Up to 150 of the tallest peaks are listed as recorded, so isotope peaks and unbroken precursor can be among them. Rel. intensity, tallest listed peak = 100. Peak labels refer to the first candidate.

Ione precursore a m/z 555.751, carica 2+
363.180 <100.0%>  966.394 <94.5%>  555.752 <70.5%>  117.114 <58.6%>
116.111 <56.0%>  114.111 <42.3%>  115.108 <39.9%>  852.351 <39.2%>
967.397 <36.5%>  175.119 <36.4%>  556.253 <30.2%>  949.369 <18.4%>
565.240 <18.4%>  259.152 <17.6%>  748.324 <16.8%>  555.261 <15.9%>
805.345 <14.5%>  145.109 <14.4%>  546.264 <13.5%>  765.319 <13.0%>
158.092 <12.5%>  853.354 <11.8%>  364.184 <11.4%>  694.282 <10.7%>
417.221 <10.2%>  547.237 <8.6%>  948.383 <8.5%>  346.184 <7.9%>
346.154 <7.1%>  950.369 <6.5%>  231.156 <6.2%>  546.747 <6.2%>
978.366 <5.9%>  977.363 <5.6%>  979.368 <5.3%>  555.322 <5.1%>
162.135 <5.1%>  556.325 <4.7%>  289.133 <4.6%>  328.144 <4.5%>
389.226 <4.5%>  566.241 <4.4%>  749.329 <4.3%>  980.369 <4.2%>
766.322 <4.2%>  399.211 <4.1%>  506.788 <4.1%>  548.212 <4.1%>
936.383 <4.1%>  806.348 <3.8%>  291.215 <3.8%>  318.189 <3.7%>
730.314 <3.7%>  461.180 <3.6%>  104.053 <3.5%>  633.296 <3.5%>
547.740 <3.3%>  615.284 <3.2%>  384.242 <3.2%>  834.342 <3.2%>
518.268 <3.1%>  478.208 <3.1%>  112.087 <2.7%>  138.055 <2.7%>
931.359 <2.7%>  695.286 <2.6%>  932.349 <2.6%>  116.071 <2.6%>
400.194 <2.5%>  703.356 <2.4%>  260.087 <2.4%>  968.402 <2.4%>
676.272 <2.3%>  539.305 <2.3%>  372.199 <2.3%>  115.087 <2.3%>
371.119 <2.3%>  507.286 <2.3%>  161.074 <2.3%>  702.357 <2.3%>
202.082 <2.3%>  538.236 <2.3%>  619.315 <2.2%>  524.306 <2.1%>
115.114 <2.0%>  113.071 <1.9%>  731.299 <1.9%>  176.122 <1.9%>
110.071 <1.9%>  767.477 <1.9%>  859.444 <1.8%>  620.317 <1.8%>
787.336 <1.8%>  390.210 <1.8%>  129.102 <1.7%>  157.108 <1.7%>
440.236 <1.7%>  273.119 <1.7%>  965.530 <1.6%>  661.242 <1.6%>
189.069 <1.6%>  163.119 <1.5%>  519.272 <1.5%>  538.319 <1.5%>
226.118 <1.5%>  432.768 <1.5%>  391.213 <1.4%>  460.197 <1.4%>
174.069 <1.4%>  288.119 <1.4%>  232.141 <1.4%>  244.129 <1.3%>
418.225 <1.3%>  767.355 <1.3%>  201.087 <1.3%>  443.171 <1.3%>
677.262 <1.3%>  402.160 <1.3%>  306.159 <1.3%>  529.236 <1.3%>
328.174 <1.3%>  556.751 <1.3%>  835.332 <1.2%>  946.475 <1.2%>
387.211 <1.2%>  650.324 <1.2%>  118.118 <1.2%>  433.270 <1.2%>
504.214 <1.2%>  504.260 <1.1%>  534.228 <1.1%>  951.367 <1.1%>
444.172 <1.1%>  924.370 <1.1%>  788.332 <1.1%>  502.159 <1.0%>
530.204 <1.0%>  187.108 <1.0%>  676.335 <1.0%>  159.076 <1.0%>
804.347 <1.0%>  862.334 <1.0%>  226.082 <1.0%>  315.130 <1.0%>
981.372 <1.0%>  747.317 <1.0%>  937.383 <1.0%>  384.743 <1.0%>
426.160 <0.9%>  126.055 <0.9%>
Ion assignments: Imm-M at 104.053, Imm-R-NH3 at 112.087, reporter ion at 114.111, reporter ion at 115.108, reporter ion at 115.114, reporter ion at 116.111, reporter ion at 117.114, reporter ion iso1 at 118.118, tag ion at 145.109, y1-H2O at 157.108, y1-NH3 at 158.092, SA internal at 159.076, GM-CO internal at 161.074, y1 at 175.119, y1 iso1 at 176.122, GM internal at 189.069, AE internal at 201.087, a1 at 231.156, b1 at 259.152, SDG internal at 260.087, SAE internal at 288.119, y2-NH3 at 289.133, y2 at 306.159, a2 at 318.189, b2-H2O at 328.174, y3-NH3 at 346.154, b2 at 346.184, y3 at 363.180, y3 iso1 at 364.184, a3 at 389.226, b3-H2O at 399.211, b3-NH3 at 400.194, b3 at 417.221, b3 iso1 at 418.225, y4-H2O at 460.197, y4-NH3 at 461.180, y4 at 478.208, a4 at 518.268, a4 iso1 at 519.272, b4-NH3 at 529.236, b4 at 546.264, precursor-H2O 2+ at 546.747, precursor-NH3 2+ at 547.237, precursor-NH3 2+ iso1 at 547.740, y5-NH3 at 548.212, precursor 2+ at 555.752, precursor 2+ iso1 at 556.253, precursor 2+ iso2 at 556.751, y5 at 565.240, y5 iso1 at 566.241, b5-H2O at 615.284, b5 at 633.296, y6-H2O at 676.272, y6-NH3 at 677.262, y6 at 694.282, y6 iso1 at 695.286, b6-H2O at 730.314, b6-NH3 at 731.299, b6 at 748.324, b6 iso1 at 749.329, y7 at 765.319, y7 iso1 at 766.322, b7-H2O at 787.336, b7 at 805.345, b7 iso1 at 806.348, y8-H2O at 834.342, y8-NH3 at 835.332, y8 at 852.351, y8 iso1 at 853.354, b8 at 936.383, b8 iso1 at 937.383
Possible peptides: {"(+144.10)-NSAESDGMR": "99%"}
Formula: C39[13C]3H71N14[15N]O18S | Explained intensity: 71% | Backbone bonds with an ion: 8 of 8 | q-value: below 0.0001 | Order not shown by the fragments: none

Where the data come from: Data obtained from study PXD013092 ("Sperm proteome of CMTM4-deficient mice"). Sample origin: Mus musculus. Recorded for this sample: material: sperm; itraq mix: Cmtm4 knockout and wild type. Proteins were subjected to digestion with trypsin. Spectra were acquired on Q Exactive.